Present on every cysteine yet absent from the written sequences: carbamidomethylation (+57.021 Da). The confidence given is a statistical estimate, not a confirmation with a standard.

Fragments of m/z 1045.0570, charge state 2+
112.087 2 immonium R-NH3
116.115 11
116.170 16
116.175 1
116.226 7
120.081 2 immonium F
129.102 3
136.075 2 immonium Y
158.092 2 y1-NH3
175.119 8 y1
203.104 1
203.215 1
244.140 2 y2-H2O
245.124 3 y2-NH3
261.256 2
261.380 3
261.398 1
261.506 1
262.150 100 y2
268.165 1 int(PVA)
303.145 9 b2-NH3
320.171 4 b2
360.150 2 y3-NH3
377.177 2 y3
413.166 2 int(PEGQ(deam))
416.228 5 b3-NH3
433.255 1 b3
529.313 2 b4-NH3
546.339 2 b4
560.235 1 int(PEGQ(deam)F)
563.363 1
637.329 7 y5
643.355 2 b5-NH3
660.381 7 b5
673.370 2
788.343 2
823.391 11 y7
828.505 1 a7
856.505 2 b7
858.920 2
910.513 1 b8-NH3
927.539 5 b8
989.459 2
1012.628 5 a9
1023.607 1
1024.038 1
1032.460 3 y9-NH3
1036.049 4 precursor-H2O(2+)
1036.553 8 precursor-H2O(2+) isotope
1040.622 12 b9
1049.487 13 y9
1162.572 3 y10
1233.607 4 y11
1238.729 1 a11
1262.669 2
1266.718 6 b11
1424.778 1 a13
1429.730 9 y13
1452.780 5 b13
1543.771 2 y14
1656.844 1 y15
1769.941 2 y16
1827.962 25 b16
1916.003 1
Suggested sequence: YRILNPVAIPEGQ(deam)FIDSR (confidence 0.98)
Mods: deamidation on Q13
Formula: C95H149N25O28
Monoisotopic mass: 2088.1004 Da
Precursor error: -0.5 ppm
Share of listed intensity explained: 82%
Bonds covered: 12 of 17
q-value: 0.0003
Source protein: Myosin-6 (MYH6, P13533)
Protein positions: 724-741
Protein's organism: Homo sapiens
Precursor neutral mass: 2088.099 Da
Order not fixed by the main ion series: Y1-R2, P6-V7, P10-E11, G12-Q13, F14-I15

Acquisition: The sample under study is from Homo sapiens. Proteolytic enzyme: trypsin. Note that the data were acquired on Q Exactive with HCD fragmentation.